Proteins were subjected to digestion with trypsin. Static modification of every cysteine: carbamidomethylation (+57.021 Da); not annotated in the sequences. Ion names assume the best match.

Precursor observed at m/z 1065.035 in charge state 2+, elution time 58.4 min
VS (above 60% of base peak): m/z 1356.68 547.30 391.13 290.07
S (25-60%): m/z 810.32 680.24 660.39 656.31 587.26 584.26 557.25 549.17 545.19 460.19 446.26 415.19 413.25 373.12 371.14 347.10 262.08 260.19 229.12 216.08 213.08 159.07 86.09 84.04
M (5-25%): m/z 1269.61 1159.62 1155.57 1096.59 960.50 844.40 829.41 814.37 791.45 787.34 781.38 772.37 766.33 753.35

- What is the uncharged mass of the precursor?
  The value is 2128.055 Da, the product of (m/z − 1.00728) and 2.

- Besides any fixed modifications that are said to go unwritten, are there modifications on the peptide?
  No modifications to list.

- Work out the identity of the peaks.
  260.19 (y2); 446.26 (y4); 547.30 (y5); 660.39 (y6); 791.45 (y7); 1155.57 (y10); 1269.61 (y11); 1356.68 (y12); 460.19 (b4); 656.31 (b6-H2O); 373.12 (internal CET-H2O); 391.13 (internal CET)

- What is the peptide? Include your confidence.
  VACETLVSNGFCMITGELK
Probability: 99%

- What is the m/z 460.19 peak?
  The peak at m/z 460.19 belongs to b4, i.e. the first 4 residues (VACE), charge 1+.

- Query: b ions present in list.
  b4.